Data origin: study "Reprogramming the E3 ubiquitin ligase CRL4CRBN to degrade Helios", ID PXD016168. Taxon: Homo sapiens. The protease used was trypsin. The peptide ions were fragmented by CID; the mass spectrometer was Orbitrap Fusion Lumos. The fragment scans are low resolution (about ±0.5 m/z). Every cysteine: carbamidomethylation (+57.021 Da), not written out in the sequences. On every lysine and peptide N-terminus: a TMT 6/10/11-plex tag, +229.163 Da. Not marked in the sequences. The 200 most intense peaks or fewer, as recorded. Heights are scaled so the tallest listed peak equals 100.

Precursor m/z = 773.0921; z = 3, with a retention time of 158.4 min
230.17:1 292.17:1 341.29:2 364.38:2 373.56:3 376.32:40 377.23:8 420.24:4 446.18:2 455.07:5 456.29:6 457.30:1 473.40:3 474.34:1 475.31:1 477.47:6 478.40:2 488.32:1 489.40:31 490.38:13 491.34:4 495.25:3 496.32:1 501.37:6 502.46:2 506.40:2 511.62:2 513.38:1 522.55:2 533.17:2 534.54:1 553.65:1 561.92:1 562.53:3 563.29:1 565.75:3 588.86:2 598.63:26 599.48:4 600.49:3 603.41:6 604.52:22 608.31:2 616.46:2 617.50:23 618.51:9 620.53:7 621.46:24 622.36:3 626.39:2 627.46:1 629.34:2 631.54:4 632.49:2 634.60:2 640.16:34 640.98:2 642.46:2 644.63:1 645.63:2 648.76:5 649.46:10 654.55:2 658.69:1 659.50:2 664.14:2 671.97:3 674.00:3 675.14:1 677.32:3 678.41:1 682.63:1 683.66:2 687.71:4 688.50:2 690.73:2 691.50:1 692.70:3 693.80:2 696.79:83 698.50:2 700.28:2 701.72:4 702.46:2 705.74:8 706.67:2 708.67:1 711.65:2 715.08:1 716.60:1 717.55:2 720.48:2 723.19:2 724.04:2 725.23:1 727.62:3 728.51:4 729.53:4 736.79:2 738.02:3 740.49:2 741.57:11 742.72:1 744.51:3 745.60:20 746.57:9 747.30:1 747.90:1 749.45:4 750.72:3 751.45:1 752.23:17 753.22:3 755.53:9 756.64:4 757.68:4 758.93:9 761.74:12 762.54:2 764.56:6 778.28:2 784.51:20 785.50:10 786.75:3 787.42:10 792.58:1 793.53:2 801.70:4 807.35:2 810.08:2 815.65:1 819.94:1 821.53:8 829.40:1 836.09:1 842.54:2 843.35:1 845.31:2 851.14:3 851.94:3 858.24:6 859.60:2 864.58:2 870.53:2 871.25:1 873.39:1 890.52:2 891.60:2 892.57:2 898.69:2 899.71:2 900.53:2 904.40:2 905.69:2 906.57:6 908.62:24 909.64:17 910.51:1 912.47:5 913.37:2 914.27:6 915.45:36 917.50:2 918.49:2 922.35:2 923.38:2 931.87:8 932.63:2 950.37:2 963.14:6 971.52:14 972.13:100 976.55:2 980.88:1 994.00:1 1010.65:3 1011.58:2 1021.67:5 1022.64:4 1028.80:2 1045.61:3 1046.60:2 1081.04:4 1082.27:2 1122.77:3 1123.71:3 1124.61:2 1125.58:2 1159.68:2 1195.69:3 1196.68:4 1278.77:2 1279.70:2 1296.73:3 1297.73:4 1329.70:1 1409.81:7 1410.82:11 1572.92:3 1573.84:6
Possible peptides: {"AAEPWPENATLYQQLK": "99%"}
Elemental formula: C101[13C]8H167N23[15N]2O30
Matched intensity: 43%
Backbone bonds with an ion: 10 of 15
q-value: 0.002
Cleavage: one end was not made by the enzyme
Peak assignments: 376.32 is y1, 377.23 is y1 iso1, 473.40 is a3, 489.40 is y2, 490.38 is y2 iso1, 501.37 is b3, 502.46 is b3 iso1, 598.63 is b9++, 617.50 is y3, 618.51 is y3 iso1, 640.16 is b10-H2O++, 696.79 is b11-H2O++, 705.74 is b11++, 728.51 is y4-NH3, 745.60 is y4, 746.57 is y4 iso1, 784.51 is b5, 785.50 is b5 iso1, 891.60 is y5-NH3, 908.62 is y5, 909.64 is y5 iso1, 915.45 is b14++, 971.52 is b15++, 1010.65 is b7, 1011.58 is b7 iso1, 1021.67 is y6, 1022.64 is y6 iso1, 1122.77 is y7, 1195.69 is b9, 1296.73 is b10, 1409.81 is b11, 1572.92 is b12